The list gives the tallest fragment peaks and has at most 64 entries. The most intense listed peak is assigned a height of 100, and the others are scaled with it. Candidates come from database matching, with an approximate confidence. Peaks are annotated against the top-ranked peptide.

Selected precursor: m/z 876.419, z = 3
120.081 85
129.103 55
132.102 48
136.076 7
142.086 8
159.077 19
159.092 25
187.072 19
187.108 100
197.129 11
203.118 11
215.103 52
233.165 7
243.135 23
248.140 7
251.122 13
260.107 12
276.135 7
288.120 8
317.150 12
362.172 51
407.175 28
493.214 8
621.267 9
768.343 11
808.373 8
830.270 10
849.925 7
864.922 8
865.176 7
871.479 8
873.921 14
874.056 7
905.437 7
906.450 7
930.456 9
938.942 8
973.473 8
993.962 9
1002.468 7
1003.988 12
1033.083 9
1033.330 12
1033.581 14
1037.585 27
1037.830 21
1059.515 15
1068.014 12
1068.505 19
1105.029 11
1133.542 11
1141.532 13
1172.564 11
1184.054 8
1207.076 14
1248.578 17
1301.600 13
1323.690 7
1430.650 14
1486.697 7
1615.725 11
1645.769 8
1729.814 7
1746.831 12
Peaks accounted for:
- y1 +L, 132.102
- y9, 973.473
- y11 +AQ, 1172.564
- y12 +E, 1301.600
- y13 +E, 1430.650
- y15 +SK, 1645.769
- y16 +T, 1746.831
- y16^2, 873.921
- y17^2 +I, 930.456
- y18^2 +F, 1003.988
- y19^2 +Q, 1068.014
- y20^2 +M, 1133.542
- y21^2 +F, 1207.076
- b2 +DV, 215.103
- b3 +F, 362.172
- b4 +M, 493.214
- b5 +Q, 621.267
- b6 +F, 768.343
- b19^2, 1105.029
- b21^2 +TG, 1184.054
- b22^2 +E, 1248.578
- y2-H2O, 243.135
- y16-NH3, 1729.814
- y16-H2O^2, 864.922
- y19-NH3^2, 1059.515
- a2, 187.108
- internal TG, 159.077
- internal GE, 187.072
- internal QF-CO, 248.140
- internal MQ, 260.107
- internal QF, 276.135
- internal GET, 288.120
- internal FMQ, 407.175
- Imm-F, 120.081
Sequence: DVFMQFITSKEEAQRPDGETGEL, 99%
Molecular formula: C113H175N29O41S
Calculated mass: 2626.2221 Da

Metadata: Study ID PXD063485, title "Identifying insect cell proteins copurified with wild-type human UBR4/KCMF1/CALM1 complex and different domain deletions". In terms of species, the sample is from Trichoplusia ni. Proteolysis: Asp-N. MS/MS on Orbitrap Exploris 480, fragmentation by HCD.